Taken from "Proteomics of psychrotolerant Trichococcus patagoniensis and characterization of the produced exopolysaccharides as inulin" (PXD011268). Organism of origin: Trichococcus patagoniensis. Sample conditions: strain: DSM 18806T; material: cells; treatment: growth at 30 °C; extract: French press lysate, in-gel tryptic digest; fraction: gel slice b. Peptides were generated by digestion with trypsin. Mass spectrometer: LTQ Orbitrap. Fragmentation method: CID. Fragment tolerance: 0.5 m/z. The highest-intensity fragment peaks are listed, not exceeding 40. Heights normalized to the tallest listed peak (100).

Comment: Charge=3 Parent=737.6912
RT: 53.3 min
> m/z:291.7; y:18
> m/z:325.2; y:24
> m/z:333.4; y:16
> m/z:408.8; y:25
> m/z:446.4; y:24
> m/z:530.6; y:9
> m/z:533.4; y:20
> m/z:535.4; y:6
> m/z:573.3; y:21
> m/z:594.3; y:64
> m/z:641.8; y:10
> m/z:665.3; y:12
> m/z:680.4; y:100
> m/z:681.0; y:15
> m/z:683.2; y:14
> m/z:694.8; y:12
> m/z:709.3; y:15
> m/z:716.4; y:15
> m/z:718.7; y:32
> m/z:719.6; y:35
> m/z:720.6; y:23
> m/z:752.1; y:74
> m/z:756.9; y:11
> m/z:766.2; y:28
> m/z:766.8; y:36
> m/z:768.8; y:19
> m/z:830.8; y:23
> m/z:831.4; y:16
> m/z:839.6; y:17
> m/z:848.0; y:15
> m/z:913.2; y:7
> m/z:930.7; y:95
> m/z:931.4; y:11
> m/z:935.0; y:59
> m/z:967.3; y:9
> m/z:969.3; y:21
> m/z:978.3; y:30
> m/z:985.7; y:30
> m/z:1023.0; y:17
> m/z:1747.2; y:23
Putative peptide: (-17.03)-QTDKPFMM(+15.99)PIEDVFSITGR
Confidence: moderate
Also possible: (-17.03)-QTDKPFM(+15.99)MPIEDVFSITGR (very low)
Explained peaks for the first candidate: 680.4 = y6 | 766.8 = b13^2+ | 978.3 = b8 | 446.4 = y4 | 830.8 = b14-H2O^2+ | 533.4 = y5 | 831.4 = b7 | 333.4 = y3 | 535.4 = b5-H2O